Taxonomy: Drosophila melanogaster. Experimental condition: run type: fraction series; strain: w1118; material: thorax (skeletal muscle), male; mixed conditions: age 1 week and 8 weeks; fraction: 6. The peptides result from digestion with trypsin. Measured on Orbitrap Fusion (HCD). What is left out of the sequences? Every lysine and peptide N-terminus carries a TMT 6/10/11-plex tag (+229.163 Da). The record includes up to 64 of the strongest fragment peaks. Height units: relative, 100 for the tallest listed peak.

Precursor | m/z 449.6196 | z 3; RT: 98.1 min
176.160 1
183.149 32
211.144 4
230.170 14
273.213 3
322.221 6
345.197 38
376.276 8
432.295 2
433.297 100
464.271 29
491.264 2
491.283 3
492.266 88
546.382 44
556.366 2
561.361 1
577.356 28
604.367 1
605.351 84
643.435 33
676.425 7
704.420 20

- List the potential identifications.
  DFLVPIGK (confidence 99%)

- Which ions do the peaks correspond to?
  183.149: internal PI-CO
211.144: internal PI
230.170: tag ion
322.221: y4^2
345.197: b1
376.276: y1
433.297: y2
464.271: a2
492.266: b2
546.382: y3
577.356: a3
605.351: b3
643.435: y4
676.425: a4
704.420: b4

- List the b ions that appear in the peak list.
  b1, b2, b3 and b4.

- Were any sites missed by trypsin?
  Count: 0.